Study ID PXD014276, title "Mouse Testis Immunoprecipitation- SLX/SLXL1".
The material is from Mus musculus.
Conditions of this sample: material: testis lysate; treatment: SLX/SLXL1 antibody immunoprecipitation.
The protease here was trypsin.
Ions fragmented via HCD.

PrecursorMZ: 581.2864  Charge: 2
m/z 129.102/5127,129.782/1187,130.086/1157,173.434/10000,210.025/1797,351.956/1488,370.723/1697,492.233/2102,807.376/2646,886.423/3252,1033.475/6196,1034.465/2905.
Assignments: 492.233 (y4+) | 807.376 (y7+) | 1033.475 (y9+) | 886.423 (b8+) | 129.102 (y1-H2O+) | 130.086 (y1-NH3+)
Call: KPESIDSEEK (highly likely, 90%)
PTMs: none
Elemental formula: C48H80N12O21
Precursor error: +1.8 ppm
Precursor neutral mass: 1160.558 Da